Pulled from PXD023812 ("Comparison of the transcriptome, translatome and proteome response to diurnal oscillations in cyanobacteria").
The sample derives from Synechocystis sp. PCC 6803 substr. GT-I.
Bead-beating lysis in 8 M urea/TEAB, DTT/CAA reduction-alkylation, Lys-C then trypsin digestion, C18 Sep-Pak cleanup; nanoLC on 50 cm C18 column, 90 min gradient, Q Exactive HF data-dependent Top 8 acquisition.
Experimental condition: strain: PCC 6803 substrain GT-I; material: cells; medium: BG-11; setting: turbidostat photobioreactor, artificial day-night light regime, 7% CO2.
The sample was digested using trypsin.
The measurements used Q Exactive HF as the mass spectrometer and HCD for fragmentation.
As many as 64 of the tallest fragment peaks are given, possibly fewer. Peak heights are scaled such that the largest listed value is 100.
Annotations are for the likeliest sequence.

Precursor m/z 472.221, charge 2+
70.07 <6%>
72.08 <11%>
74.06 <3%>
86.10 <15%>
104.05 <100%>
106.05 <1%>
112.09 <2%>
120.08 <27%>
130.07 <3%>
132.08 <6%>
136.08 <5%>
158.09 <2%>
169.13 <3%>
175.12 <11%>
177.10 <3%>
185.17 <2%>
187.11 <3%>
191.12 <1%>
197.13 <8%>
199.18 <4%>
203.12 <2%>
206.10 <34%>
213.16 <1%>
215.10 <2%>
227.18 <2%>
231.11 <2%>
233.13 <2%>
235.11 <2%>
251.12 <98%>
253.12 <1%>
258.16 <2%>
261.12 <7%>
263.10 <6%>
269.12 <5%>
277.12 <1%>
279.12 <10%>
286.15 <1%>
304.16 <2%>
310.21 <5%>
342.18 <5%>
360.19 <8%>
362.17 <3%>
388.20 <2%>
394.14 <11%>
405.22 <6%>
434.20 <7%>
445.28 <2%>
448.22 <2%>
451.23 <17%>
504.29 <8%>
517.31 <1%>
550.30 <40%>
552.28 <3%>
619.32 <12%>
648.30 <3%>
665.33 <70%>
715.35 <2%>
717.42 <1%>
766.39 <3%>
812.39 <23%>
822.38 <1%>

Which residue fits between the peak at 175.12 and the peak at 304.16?
The distance between the peaks is 129.04, which fits the residue mass of threonine (T) with formylation, 129.04.

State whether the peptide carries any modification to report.
Yes, it bears formylation on T6.

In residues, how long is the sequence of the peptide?
7 amino acid residues.

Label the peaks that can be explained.
m/z 175.12: y1 +R
m/z 304.16: y2 +T[+27.9949]
m/z 451.23: y3 +F
m/z 550.30: y4 +V
m/z 665.33: y5 +D
m/z 812.39: y6 +F
m/z 279.12: b2 +MF
m/z 394.14: b3 +D
m/z 158.09: y1-NH3
m/z 286.15: y2-H2O
m/z 434.20: y3-NH3
m/z 648.30: y5-NH3
m/z 251.12: a2
m/z 187.11: internal DV-CO
m/z 215.10: internal DV
m/z 235.11: internal FD-CO
m/z 263.10: internal FD
m/z 277.12: internal FT[+27.9949]
m/z 362.17: internal FDV
m/z 72.08: immonium V
m/z 104.05: immonium M
m/z 112.09: immonium R-NH3
m/z 120.08: immonium F

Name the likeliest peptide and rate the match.
MFDVFT[+27.9949]R (90%)

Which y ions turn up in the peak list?
y1, y2, y3, y4, y5 and y6.